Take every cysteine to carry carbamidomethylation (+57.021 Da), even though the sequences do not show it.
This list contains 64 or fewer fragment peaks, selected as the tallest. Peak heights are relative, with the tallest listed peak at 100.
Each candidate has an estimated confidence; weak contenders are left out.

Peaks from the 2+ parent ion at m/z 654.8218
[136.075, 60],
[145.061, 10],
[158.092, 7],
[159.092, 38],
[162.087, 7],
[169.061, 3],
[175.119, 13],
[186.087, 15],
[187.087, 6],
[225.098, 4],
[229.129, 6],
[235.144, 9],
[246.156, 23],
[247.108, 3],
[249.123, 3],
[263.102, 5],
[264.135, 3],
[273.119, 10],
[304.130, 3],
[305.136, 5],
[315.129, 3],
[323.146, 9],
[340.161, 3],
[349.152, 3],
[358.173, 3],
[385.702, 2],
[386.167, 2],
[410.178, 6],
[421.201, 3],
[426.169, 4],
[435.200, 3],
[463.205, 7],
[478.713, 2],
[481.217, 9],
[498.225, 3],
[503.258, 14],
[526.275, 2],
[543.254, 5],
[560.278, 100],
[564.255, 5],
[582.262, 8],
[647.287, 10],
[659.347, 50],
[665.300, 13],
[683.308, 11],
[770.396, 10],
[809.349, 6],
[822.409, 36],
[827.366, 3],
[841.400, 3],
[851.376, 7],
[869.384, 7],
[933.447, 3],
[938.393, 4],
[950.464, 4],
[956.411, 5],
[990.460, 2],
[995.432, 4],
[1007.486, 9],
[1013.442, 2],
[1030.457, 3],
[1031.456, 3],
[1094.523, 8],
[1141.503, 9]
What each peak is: Imm-Y (136.075), b2+ (263.102), y6++ (385.702), b3+ (426.169), y4+ (526.275), y6+ (770.396)
Peptide call: FDYLPFHNQK - low; or FDNVMKAQEAR - very low
More than one sequence is compatible with the scan.
Neutral mass: 1307.629 Da
Probably co-isolated: NAHSATTWSGQYVGGAEAR/3 at m/z 654.97, with y1+ (175.119), b2+ (186.087), y2+ (246.156), b3+ (323.146), b4+ (410.178), b5+ (481.217), y5+ (503.258), y6+ (560.278), b6+ (582.262), y7+ (659.347), b7+ (683.308), y8+ (822.409), b10+ (1013.442), y11+ (1094.523), b11+ (1141.503)

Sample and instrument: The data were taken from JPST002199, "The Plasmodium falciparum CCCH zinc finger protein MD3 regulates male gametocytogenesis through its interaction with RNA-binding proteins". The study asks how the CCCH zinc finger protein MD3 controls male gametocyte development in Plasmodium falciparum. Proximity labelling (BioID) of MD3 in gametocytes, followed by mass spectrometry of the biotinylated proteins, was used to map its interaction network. The sample: organism: Plasmodium falciparum. Digested with trypsin. Which fragmentation method? HCD.